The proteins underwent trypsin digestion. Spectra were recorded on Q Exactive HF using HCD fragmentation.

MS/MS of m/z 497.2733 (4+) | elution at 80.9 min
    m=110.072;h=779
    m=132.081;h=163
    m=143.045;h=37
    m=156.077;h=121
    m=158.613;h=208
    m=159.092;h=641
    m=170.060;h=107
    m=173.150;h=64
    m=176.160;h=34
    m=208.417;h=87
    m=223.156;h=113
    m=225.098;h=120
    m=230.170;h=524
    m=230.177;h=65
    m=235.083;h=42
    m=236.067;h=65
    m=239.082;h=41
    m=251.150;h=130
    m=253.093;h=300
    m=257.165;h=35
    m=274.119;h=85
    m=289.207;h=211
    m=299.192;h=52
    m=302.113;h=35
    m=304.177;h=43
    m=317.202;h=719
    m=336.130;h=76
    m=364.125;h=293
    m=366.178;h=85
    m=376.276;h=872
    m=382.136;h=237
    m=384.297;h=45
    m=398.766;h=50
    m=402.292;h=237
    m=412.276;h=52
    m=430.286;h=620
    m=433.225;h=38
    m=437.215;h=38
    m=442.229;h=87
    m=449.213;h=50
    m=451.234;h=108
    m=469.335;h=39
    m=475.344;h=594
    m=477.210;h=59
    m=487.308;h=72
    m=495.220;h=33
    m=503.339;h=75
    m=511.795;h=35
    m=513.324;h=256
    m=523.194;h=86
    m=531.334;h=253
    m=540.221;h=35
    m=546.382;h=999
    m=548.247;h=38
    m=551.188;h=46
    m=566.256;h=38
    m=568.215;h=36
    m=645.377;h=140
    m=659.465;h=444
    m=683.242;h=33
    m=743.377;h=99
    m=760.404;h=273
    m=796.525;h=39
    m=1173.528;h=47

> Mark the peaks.
| m/z | ion |
|---|---|
| 376.276 | y1 |
| 475.344 | y2 |
| 546.382 | y3 |
| 659.465 | y4 |
| 796.525 | y5 |
| 398.766 | y5^2+ |
| 317.202 | b1 |
| 430.286 | b2 |
| 531.334 | b3 |
| 645.377 | b4 |
| 760.404 | b5 |
| 511.795 | y7-H2O^2+ |
| 412.276 | b2-H2O |
| 513.324 | b3-H2O |
| 743.377 | b5-NH3 |
| 1173.528 | b8-NH3 |
| 289.207 | a1 |
| 402.292 | a2 |
| 503.339 | a3 |
| 223.156 | HL-CO internal |
| 225.098 | DH-CO internal |
| 251.150 | HL internal |
| 253.093 | DH internal |
| 274.119 | DW-CO internal |
| 302.113 | DW internal |
| 364.125 | EDH-H2O internal |
| 366.178 | DHL internal |
| 382.136 | EDH internal |
| 437.215 | DHLA internal |
| 495.220 | EDHL internal |
| 568.215 | WEDH internal |
| 110.072 | imm. H |
| 159.092 | imm. W |
| 230.170 | intact tag |

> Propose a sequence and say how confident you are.
* (tmt)-SLTNDWEDHLAVK(tmt)	99%

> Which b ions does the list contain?
b1, b2, b3, b4 and b5.

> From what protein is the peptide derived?
Heat shock protein HSP 90-alpha (HSP90AA1, P07900), residues 315 to 327; it is shared, with other genes numbering 1.